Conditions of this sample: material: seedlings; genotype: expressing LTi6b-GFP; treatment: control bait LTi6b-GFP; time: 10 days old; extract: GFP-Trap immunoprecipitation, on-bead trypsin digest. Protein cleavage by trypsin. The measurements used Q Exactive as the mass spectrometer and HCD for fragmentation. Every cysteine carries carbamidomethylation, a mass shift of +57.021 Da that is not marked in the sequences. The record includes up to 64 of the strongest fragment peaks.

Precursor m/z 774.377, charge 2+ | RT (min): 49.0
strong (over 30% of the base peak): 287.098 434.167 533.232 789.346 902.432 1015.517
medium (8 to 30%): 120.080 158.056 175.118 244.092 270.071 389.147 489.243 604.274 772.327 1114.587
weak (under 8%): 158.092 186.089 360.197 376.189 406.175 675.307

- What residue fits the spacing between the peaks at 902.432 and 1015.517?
  Gap: 113.085 | Match: leucine or isoleucine (L/I) | Residue mass: 113.084

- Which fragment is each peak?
  y1 = 175.118, y3 = 360.197, y4 = 489.243, y5 = 604.274, y6 = 675.307, y7 = 789.346, y8 = 902.432, y9 = 1015.517, y10 = 1114.587, b1 = 158.056, b2 = 287.098, b3 = 434.167, b4 = 533.232, y1-NH3 = 158.092, y7-NH3 = 772.327, b2-NH3 = 270.071, a3 = 406.175, internal NA = 186.089, internal EN = 244.092, internal EFV = 376.189, imm. F = 120.080

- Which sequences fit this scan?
  1. (carb)-NEFVLINADENAR [probable, 90%]

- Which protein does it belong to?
  Cellulose synthase A catalytic subunit 6 [UDP-forming] (CESA6, Q94JQ6), residues 15 to 27 (shared; other genes: 2).

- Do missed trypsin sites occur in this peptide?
  No site was missed.

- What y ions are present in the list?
  y1, y3, y4, y5, y6, y7, y8, y9 and y10.

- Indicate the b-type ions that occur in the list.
  b1, b2, b3 and b4.